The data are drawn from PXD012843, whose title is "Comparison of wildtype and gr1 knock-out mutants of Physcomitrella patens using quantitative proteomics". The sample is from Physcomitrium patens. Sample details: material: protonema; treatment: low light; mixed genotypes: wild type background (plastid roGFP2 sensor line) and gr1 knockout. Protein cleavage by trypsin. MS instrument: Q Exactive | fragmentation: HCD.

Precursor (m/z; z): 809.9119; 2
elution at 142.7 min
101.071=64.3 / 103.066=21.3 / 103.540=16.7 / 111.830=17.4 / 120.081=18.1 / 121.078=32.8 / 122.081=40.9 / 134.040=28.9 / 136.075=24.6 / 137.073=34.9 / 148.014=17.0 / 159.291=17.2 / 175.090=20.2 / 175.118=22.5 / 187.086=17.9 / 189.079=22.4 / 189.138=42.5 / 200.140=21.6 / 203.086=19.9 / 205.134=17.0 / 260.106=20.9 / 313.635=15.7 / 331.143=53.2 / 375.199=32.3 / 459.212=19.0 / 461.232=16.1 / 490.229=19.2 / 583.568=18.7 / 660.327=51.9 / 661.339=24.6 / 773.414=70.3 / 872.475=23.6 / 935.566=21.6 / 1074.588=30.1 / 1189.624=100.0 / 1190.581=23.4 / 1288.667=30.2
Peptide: AMQVDTTVLGLDAER
Confidence: very strong
Mods: none
Formula: C67H115N19O25S
Calculated mass: 1617.8032 Da
Error: +3.7 ppm
Share of listed intensity explained: 51%
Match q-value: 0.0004
Ions assigned: imm. Q = 101.071; a2 = 175.090; y1 = 175.118; b2 = 203.086; int MQ = 260.106; b3 = 331.143; y3 = 375.199; y4 = 490.229; y6 = 660.327; y7 = 773.414; y8 = 872.475; y10 = 1074.588; y11 = 1189.624; y12 = 1288.667